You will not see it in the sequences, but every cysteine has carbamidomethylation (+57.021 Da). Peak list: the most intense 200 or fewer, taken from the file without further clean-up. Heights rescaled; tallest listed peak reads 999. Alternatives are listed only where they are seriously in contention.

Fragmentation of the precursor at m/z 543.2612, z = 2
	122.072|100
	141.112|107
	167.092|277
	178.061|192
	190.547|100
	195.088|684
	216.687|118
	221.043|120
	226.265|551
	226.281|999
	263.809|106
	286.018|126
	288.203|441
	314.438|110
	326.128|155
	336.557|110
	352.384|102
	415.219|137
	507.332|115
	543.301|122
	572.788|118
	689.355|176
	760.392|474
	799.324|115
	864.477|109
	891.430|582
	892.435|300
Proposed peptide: GHMAANTDIR (0.90)
Modifications: none; Molecular formula: C43H72N16O15S; Calculated mass: 1084.5084 Da; Share of listed intensity explained: 46%; Backbone bonds with an ion: 4 of 9; Species: Chlamydomonas reinhardtii
Fragment assignments:
a2 167.092
b2 195.088
y2 288.203
b3 326.128
y6 689.355
y7 760.392
y8 891.430
y8 M+1 892.435

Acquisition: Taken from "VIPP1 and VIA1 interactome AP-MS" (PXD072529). The study's record names Synechocystis sp. PCC 6803 and Chlamydomonas reinhardtii. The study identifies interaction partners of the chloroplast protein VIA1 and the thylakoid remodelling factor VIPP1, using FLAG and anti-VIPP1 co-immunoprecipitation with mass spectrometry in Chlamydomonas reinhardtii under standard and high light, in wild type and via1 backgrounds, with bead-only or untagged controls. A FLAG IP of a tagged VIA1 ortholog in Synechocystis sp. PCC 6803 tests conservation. Sample details: extract: co-immunoprecipitation eluate, in-gel trypsin digest. Digestion protease: trypsin. The peptide ions were fragmented by HCD.